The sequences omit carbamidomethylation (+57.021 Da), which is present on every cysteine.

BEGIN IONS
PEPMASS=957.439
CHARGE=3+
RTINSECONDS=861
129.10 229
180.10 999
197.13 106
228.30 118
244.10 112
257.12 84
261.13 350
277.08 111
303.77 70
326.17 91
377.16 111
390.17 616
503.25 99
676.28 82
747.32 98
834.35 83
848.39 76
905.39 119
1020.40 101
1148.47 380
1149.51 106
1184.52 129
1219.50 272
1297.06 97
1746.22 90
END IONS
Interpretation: LM(+15.99)EIAQQQHAQQQTAGADASANNAKDD, highly likely
Intensity explained: 64%
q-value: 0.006
Source protein: Chaperone protein DnaK (dnaK, P0A6Z0)
Residues: 598-624
Species: Escherichia coli
Measured neutral mass: 2869.295 Da
Order taken from the database: L1-M2, A5-T14, G16-A17, N22-A24, K25-D27
Peaks accounted for:
390.17 → b3
1148.47 → y12
261.13 → b2
1219.50 → y13
1184.52 → y23²⁺
905.39 → y9
277.08 → int(M(+15.99)E)
377.16 → y3
197.13 → b2-CH4SO
1149.51 → b10-NH3
1020.40 → y10
503.25 → b4
747.32 → y7
1297.06 → y25-NH3²⁺
326.17 → b3-CH4SO
257.12 → int(QQ)
834.35 → y8
676.28 → y6

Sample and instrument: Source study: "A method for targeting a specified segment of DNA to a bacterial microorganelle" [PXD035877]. The biological material was derived from Escherichia coli. The study repurposes the Citrobacter freundii propanediol utilisation (Pdu) microcompartment, expressed in Escherichia coli, to package a specified DNA segment via an engineered LacI repressor targeted into the shell lumen. Twin-Strep-tagged microcompartments were affinity-purified, separated by SDS-PAGE, and selected gel bands were analysed by mass spectrometry to identify shell proteins and the PduD(1-18)-LacI-EGFP fusion. Sample details: strain: JW0336 (Keio collection, lacI deletion); material: affinity-purified Pdu microcompartments; treatment: L-arabinose induction; dose: 0.4% L-arabinose; time: 1 h induction; medium: M9 minimal medium with 0.2% glucose; extract: SDS-PAGE gel band tryptic digest; method: nanoLC C18, solariX XR FT-ICR, HCD MS/MS. Proteolysis: trypsin. The experiment used HCD for fragmentation.